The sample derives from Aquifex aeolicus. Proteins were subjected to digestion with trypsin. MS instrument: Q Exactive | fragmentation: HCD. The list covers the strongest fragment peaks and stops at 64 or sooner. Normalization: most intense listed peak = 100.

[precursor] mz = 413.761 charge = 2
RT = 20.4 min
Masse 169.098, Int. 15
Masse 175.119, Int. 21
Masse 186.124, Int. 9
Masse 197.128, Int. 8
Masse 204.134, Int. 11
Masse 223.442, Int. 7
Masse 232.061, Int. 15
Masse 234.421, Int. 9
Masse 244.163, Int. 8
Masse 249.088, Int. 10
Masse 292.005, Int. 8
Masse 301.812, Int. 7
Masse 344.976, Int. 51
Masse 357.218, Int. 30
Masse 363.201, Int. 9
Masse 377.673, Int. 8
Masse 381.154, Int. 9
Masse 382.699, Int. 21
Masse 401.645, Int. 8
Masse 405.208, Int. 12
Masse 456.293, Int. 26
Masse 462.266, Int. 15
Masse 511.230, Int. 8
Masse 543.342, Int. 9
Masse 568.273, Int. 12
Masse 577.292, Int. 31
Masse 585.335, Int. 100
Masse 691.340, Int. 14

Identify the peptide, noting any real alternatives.
IKEAIPR [0.98]

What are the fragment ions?
- y1, 175.119
- y4, 456.293
- y5, 585.335
- y6++, 357.218